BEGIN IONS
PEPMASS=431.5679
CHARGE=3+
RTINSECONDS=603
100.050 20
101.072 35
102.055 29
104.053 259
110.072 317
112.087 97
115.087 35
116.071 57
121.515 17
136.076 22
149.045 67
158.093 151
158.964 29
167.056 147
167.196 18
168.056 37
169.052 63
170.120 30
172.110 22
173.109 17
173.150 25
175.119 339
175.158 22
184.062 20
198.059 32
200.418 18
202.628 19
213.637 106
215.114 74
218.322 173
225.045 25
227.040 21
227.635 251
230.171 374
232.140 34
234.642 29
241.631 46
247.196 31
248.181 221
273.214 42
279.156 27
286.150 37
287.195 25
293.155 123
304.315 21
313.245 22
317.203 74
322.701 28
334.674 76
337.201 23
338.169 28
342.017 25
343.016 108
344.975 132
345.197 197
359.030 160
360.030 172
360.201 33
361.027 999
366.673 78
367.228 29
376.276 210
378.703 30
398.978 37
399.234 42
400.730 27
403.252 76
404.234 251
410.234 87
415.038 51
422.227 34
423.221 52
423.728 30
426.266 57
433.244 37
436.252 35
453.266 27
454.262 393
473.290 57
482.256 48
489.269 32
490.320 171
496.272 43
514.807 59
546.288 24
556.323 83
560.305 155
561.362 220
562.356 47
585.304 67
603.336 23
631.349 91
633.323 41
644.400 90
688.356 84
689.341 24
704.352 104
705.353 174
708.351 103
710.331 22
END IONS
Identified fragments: 104.053 imm(M), 110.072 imm(H), 227.635 b2++, 230.171 whole tag, 293.155 b3++, 317.203 b1, 366.673 b4++, 376.276 y1, 410.234 parent-CH4SO+++, 426.266 a2, 436.252 b2-H2O, 454.262 b2, 473.290 y2-NH3, 490.320 y2, 561.362 y3, 585.304 b3
Proposed peptide: (tmt)-SHMM(ox)ANK(tmt) [high]
Precursor mass error: +2.8 ppm
Backbone bonds with an ion: 6 of 6
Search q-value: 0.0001
Precursor neutral mass: 1291.682 Da

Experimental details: Taxonomy: Rattus norvegicus. Recorded for this sample: material: adenohypophysis; multiplexed conditions: negative control and GnRH (gonadorelin) treated. Digestion was done with trypsin. The measurements used Q Exactive HF as the mass spectrometer and HCD for fragmentation.